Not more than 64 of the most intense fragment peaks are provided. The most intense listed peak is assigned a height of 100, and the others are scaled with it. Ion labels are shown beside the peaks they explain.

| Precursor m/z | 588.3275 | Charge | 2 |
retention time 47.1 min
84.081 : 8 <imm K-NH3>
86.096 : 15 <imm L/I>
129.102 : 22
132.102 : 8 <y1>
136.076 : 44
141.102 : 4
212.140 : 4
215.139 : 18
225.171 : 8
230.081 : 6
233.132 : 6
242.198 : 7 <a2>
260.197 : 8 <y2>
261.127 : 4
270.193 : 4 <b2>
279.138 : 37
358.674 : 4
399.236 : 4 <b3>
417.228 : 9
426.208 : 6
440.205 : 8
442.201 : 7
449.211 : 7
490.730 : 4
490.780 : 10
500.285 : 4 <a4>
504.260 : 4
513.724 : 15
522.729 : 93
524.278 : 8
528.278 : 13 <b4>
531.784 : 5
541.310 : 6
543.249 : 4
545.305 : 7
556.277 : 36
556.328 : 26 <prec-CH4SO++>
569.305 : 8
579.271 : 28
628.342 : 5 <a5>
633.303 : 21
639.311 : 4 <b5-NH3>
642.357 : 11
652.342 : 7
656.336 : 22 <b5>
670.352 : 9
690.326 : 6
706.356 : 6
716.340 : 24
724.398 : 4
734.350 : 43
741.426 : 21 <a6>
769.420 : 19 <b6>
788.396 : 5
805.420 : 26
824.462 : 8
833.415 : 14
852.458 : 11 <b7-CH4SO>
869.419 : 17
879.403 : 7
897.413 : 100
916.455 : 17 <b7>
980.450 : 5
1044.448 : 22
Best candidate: RLEEQLM[Oxidation]KL
Assignment confidence: 65%
Runners-up: LREQELM[Oxidation]KI 25%
Another sequence also explains some of the peaks.
Precursor neutral mass: 1174.640 Da

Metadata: The sample analysed here came from Homo sapiens. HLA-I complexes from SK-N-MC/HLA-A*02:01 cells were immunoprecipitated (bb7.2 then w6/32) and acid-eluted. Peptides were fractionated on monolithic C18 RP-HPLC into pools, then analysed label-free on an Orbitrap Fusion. Sample conditions: run type: fraction series; strain: SK-N-MC expressing HLA-A*02:01; material: cells; health: Ewing sarcoma; treatment: interferon gamma; dose: 100 IU/mL; time: 24 h; extract: HLA class I peptides (bb7.2 immunoprecipitation); fraction: 3. Prep note: protease digestion skipped. The fragmentation method was HCD, and the measurements were made on Orbitrap Fusion.